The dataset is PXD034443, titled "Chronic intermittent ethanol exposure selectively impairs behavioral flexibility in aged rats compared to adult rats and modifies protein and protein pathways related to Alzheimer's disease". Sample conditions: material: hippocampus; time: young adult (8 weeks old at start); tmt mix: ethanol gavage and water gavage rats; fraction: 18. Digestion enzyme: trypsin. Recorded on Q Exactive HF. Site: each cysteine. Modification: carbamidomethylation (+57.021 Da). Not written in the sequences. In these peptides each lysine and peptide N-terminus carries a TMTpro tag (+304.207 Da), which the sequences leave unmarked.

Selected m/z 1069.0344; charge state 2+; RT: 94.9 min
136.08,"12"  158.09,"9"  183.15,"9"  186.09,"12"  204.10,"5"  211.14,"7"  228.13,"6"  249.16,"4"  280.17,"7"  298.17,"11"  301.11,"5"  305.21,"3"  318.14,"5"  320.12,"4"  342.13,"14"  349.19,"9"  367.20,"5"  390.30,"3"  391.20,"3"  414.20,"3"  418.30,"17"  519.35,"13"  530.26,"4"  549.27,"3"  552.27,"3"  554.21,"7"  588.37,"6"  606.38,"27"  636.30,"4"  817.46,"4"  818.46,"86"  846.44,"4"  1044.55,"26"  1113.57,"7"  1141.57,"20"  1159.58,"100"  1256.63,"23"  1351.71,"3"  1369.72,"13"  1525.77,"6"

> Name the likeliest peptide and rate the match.
1. LTSPDPEDPLSSYINAN [99%]

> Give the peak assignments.
136.08 Y immonium, 183.15 int(PL-28), 186.09 y2-18, 204.10 y2, 211.14 int(PL), 228.13 int(IN), 301.11 y3-17, 305.21 cleaved tag, 318.14 y3, 342.13 int(DPE), 390.30 a1, 391.20 int(YIN), 414.20 y4-17, 418.30 b1, 519.35 b2, 552.27 int(PEDPL), 554.21 int(PDPED), 588.37 b3-18, 606.38 b3, 818.46 b5, 1044.55 b7, 1141.57 b8-18, 1159.58 b8, 1256.63 b9, 1351.71 b10-18, 1369.72 b10, 1525.77 b12-18

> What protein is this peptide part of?
Tyrosine-protein phosphatase non-receptor type 5 (Ptpn5, P35234), residues 145 to 161.

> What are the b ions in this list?
b1, b2, b3, b5, b7, b8, b9 and b10.

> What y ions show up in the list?
y2 and y3.

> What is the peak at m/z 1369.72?
m/z 1369.72 = b10; the first 10 residues (LTSPDPEDPL), charge 1+.